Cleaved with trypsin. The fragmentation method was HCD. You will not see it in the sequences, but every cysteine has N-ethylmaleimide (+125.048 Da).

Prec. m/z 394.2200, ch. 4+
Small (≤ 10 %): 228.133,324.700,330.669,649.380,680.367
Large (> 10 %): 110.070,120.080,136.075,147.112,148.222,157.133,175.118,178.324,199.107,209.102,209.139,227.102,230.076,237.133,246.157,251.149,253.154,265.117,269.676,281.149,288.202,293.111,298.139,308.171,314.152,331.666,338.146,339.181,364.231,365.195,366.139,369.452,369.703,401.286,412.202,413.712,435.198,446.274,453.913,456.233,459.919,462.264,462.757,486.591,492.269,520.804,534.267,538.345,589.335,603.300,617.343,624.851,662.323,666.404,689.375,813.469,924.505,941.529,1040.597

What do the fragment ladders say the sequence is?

The precursor's neutral mass is 1572.851 Da, given m/z 394.2200 and charge 4+.

y series, reading in from the C-terminus, initial value water plus a proton (19.018):
y1 175.118: +156.100 = R
y2 288.202: +113.084 = L/I
y3 401.286: +113.084 = L/I
y4 538.345: +137.059 = H
y5 666.404: +128.059 = Q
y6 813.469: +147.065 = F
y7 941.529: +128.060 = Q
y8 1040.597: +99.068 = V
Last y -> MH+ (whole peptide): 533.26 = a gap of unknown composition

That gives [533.26 Da]VQFQHLLR; these steps do not settle the rest. L stands for leucine or isoleucine, which have the same mass.

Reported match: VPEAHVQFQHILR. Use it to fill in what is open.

- VPEAH: calculated 533.260, observed 533.26
The peptide's calculated mass is 1572.852 Da.

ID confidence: 99%
Fragment ions: 110.070 [immonium H] | 120.080 [immonium F] | 175.118 [y1] | 199.107 [PE-CO internal] | 209.102 [AH internal] | 209.139 [HV-CO internal] | 227.102 [PE internal] | 228.133 [VQ internal] | 237.133 [HV internal] | 251.149 [HI internal] | 269.676 [y4++] | 288.202 [y2] | 298.139 [PEA internal] | 308.171 [AHV internal] | 338.146 [EAH internal] | 364.231 [HIL internal] | 365.195 [HVQ internal] | 369.452 [y12++++] | 369.703 [y12++++ isotope] | 401.286 [y3] | 435.198 [PEAH internal] | 459.919 [y11+++] | 462.757 [y7-NH3++] | 492.269 [y12+++] | 520.804 [y8++] | 534.267 [b5] | 538.345 [y4] | 589.335 [y9++] | 624.851 [y10++] | 649.380 [y5-NH3] | 662.323 [PEAHVQ internal] | 666.404 [y5] | 680.367 [y11-H2O++] | 689.375 [y11++] | 813.469 [y6] | 924.505 [y7-NH3] | 941.529 [y7] | 1040.597 [y8]